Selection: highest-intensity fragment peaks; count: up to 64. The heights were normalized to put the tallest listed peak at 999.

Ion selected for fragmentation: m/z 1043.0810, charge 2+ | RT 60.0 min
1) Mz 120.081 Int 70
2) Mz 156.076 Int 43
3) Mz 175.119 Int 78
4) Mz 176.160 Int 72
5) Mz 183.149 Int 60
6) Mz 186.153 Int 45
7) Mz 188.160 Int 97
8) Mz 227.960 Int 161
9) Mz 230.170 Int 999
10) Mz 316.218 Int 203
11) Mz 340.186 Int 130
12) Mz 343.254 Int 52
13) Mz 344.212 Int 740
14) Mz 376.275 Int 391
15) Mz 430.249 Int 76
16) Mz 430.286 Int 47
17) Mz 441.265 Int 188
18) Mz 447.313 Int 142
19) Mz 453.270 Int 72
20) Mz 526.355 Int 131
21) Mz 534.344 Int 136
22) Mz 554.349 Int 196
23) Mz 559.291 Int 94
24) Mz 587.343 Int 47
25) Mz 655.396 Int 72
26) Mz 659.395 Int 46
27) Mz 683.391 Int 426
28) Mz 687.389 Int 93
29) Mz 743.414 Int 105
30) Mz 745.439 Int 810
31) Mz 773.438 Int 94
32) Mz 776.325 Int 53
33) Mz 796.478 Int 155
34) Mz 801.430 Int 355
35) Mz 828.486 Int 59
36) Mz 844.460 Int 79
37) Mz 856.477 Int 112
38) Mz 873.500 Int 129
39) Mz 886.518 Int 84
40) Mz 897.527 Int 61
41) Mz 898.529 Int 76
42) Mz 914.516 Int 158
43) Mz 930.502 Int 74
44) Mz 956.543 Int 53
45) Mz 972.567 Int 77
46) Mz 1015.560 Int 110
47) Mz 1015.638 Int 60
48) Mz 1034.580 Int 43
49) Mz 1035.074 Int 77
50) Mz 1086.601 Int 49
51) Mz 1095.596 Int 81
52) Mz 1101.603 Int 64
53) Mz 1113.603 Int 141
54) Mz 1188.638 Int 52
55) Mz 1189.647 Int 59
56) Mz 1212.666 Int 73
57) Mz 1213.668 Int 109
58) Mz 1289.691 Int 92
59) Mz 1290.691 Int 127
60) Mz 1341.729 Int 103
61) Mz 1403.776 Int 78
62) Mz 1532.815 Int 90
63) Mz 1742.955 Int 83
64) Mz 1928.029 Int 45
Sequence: [+229.1629]-NPIEITSEVQPNSAK[+229.1629]
Estimated confidence: 0.99
Modified residues: a TMT 6/10/11-plex tag on the N-terminus and a TMT 6/10/11-plex tag on K15; Elemental formula: C85[13C]8H155N21[15N]2O30; Theoretical neutral mass: 2084.1519 Da; Protein's organism: Drosophila melanogaster; Observed mass: 2084.147 Da
Identified fragments:
1) Mz 120.081 Int 70 <none>
2) Mz 156.076 Int 43 <none>
3) Mz 175.119 Int 78 <none>
4) Mz 176.160 Int 72 <none>
5) Mz 183.149 Int 60 <none>
6) Mz 186.153 Int 45 <none>
7) Mz 188.160 Int 97 <none>
8) Mz 227.960 Int 161 <none>
9) Mz 230.170 Int 999 <cleaved tag>
10) Mz 316.218 Int 203 <a1>
11) Mz 340.186 Int 130 <internal-PIE>
12) Mz 343.254 Int 52 <none>
13) Mz 344.212 Int 740 <b1>
14) Mz 376.275 Int 391 <y1>
15) Mz 430.249 Int 76 <none>
16) Mz 430.286 Int 47 <y2-NH3>
17) Mz 441.265 Int 188 <b2>
18) Mz 447.313 Int 142 <y2>
19) Mz 453.270 Int 72 <internal-PIEI>
20) Mz 526.355 Int 131 <a3>
21) Mz 534.344 Int 136 <y3>
22) Mz 554.349 Int 196 <b3>
23) Mz 559.291 Int 94 <none>
24) Mz 587.343 Int 47 <none>
25) Mz 655.396 Int 72 <a4>
26) Mz 659.395 Int 46 <none>
27) Mz 683.391 Int 426 <b4>
28) Mz 687.389 Int 93 <none>
29) Mz 743.414 Int 105 <none>
30) Mz 745.439 Int 810 <y5>
31) Mz 773.438 Int 94 <none>
32) Mz 776.325 Int 53 <none>
33) Mz 796.478 Int 155 <b5>
34) Mz 801.430 Int 355 <none>
35) Mz 828.486 Int 59 <none>
36) Mz 844.460 Int 79 <none>
37) Mz 856.477 Int 112 <y6-NH3>
38) Mz 873.500 Int 129 <y6>
39) Mz 886.518 Int 84 <none>
40) Mz 897.527 Int 61 <b6>
41) Mz 898.529 Int 76 <none>
42) Mz 914.516 Int 158 <none>
43) Mz 930.502 Int 74 <none>
44) Mz 956.543 Int 53 <none>
45) Mz 972.567 Int 77 <y7>
46) Mz 1015.560 Int 110 <none>
47) Mz 1015.638 Int 60 <none>
48) Mz 1034.580 Int 43 <none>
49) Mz 1035.074 Int 77 <none>
50) Mz 1086.601 Int 49 <none>
51) Mz 1095.596 Int 81 <b8-H2O>
52) Mz 1101.603 Int 64 <y8>
53) Mz 1113.603 Int 141 <b8>
54) Mz 1188.638 Int 52 <y9>
55) Mz 1189.647 Int 59 <y9 isotope>
56) Mz 1212.666 Int 73 <b9>
57) Mz 1213.668 Int 109 <b9 isotope>
58) Mz 1289.691 Int 92 <y10>
59) Mz 1290.691 Int 127 <y10 isotope>
60) Mz 1341.729 Int 103 <none>
61) Mz 1403.776 Int 78 <none>
62) Mz 1532.815 Int 90 <none>
63) Mz 1742.955 Int 83 <none>
64) Mz 1928.029 Int 45 <none>

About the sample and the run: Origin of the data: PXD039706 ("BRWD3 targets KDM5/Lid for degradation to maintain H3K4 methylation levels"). Material from Drosophila melanogaster was analysed. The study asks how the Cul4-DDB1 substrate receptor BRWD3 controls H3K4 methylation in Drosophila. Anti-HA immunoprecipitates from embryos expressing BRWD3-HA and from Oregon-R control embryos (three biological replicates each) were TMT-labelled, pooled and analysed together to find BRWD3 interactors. Sample details: material: embryos; time: 18-24 h after egg laying; extract: anti-HA immunoprecipitation; mixed conditions: BRWD3-HA IP and Oregon-R control IP, 3 replicates each. Proteins were digested with trypsin. Mass spectrometer Orbitrap Fusion, fragmentation HCD.